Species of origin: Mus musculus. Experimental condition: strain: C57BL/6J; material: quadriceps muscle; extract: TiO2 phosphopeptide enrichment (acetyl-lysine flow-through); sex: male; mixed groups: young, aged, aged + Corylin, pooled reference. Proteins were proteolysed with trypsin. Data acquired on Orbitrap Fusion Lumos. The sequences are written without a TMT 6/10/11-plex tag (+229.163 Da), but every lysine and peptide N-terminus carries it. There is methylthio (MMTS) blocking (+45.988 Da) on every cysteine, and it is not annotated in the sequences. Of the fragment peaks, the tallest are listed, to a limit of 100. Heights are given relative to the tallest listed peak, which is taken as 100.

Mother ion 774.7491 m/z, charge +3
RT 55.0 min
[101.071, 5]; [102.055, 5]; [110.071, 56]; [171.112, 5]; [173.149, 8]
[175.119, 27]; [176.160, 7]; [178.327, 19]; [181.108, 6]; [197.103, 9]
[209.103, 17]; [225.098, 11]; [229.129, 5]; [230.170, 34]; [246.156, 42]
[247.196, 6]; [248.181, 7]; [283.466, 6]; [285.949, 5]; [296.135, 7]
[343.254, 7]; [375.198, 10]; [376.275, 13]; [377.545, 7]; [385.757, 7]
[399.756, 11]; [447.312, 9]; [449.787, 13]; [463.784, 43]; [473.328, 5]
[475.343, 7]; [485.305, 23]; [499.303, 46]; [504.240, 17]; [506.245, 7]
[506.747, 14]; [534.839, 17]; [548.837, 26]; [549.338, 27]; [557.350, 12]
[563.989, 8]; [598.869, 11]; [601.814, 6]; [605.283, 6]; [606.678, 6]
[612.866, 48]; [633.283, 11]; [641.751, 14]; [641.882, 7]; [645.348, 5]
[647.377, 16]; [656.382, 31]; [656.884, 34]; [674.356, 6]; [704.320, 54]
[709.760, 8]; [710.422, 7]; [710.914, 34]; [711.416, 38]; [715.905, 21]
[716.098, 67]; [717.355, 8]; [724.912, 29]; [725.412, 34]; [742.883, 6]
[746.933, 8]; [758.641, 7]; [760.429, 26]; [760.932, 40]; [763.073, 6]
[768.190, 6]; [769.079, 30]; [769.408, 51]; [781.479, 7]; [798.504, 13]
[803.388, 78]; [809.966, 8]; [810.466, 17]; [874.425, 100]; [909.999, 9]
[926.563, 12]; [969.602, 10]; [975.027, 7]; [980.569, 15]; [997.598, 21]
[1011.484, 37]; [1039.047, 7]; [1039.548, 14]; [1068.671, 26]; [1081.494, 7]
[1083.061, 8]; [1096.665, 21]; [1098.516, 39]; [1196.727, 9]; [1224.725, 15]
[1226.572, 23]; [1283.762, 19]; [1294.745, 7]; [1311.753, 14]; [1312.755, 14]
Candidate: LRGIEQAVQSHAVAEEEAR
Confidence in the match: very strong
Mods: only the fixed ones | Chemical formula: C95[13C]4H165N30[15N]O33 | Precursor error: -1.5 ppm | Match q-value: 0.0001 | Protein's organism: Mus musculus | Residues whose order the peaks leave open: R2-E5
What each peak is: 874.425 = y8, 803.388 = y7, 110.071 = imm H, 704.320 = y6, 769.408 = prec-NH3+++ M+1, 612.866 = b9++, 499.303 = b7++, 463.784 = b6++, 246.156 = y2, 760.932 = b12++ M+1, 1098.516 = y10, 1011.484 = y9, 656.884 = b10++ M+1, 725.412 = b11++ M+1, 230.170 = cleaved tag, 656.382 = b10++, 769.079 = prec-NH3+++, 724.912 = b11++, 175.119 = y1, 549.338 = b8++ M+1, 760.429 = b12++, 1068.671 = a8, 548.837 = b8++, 1226.572 = y11, 997.598 = b7, 1096.665 = b8, 715.905 = b11-H2O++, 1283.762 = a10, 504.240 = y4, 209.103 = internal HA, 647.377 = b10-H2O++, 1224.725 = b9, 980.569 = b7-NH3, 1312.755 = b10 M+1, 1039.548 = b17++ M+1, 1311.753 = b10, 798.504 = b5, 926.563 = b6, 399.756 = b5++, 633.283 = y5, 225.098 = internal SH, 375.198 = y3, 969.602 = a7, 909.999 = b15++, 197.103 = internal SH-CO, 1196.727 = a9, 809.966 = b13++, 781.479 = b5-NH3, 506.245 = y9++, 343.254 = b1, 1039.047 = b17++, 1081.494 = y10-NH3, 296.135 = internal SHA, 605.283 = y11-NH3++, 181.108 = internal HA-CO, 102.055 = imm E, 229.129 = y2-NH3, 171.112 = internal GI, 101.071 = imm Q